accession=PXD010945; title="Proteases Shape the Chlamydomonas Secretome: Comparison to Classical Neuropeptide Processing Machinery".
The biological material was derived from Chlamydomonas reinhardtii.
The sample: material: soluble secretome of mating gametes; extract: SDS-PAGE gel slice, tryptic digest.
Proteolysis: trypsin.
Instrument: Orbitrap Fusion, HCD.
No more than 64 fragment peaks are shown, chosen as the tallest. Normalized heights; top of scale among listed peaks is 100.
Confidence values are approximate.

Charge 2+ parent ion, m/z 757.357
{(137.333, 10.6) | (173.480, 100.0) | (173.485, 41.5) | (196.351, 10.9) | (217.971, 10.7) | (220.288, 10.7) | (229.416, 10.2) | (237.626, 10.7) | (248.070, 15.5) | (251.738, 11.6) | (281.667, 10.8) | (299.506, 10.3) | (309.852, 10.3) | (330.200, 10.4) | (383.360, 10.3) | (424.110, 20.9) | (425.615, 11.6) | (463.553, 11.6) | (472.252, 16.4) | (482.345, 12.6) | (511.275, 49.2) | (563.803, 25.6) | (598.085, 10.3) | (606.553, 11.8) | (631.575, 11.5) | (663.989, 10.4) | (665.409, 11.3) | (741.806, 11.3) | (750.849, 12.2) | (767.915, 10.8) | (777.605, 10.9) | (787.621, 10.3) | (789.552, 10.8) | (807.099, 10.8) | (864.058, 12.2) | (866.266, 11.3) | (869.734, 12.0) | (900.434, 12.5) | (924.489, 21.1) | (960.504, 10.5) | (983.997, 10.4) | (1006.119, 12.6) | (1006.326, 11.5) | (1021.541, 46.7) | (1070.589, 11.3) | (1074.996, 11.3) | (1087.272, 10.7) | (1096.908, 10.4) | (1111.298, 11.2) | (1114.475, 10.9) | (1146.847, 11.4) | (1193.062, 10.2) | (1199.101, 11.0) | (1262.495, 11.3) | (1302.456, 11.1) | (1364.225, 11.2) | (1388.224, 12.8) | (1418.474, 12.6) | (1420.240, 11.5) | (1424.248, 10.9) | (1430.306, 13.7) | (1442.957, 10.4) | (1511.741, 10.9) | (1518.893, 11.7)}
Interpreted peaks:
y_4	472.252
y_10	924.489
y_11	1021.541
y_11^2	511.275
b_2	248.070
Peptide call: SC[Carbamidomethyl]SASPPAAAAAPAER [90%]
PTMs: carbamidomethylation on C2
Calculated mass: 1512.6991 Da
Bond coverage: 4 of 15
Neutral mass: 1512.699 Da